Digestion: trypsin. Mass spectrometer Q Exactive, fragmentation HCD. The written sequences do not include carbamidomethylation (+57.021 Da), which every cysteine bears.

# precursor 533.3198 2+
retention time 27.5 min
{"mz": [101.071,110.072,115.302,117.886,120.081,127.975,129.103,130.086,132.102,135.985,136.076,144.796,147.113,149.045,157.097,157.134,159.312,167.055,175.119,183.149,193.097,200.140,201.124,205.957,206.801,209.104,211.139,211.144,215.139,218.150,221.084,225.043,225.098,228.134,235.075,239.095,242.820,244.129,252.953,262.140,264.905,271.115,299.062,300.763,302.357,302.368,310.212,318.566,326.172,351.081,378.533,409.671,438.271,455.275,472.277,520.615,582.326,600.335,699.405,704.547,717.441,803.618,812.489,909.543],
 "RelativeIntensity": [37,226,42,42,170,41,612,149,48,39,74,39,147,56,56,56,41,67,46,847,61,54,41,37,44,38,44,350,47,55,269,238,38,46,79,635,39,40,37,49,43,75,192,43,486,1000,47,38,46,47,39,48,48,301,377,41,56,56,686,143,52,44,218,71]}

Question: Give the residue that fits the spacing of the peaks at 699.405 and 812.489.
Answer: With a residue mass of 113.084, leucine or isoleucine (L/I) matches the gap of 113.084.

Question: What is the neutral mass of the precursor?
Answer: Take the m/z, subtract 1.00728, multiply what remains by 2, and you get 1064.625 Da.

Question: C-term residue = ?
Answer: Lysine [K].

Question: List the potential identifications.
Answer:
1) GVPIVQPLDK (0.99)

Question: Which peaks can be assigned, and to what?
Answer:
101.071: Imm-Q
129.103: a2
130.086: y1-NH3
147.113: y1
157.097: b2
244.129: y2-H2O
262.140: y2
310.212: VPI internal
326.172: PLD internal
438.271: PIVQ internal
455.275: y8++
472.277: y4
582.326: y5-H2O
600.335: y5
699.405: y6
812.489: y7
909.543: y8

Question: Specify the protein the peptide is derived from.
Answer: DUF1189 family protein (O6C86_07985, A0AAP3MBN8), residues 171 to 180 (other genes whose proteins hold it: 6).

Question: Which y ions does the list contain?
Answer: y1, y2, y4, y5, y6, y7 and y8.

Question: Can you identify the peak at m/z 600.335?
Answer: m/z 600.335, ion y5, the last 5 residues (QPLDK), charge 1+.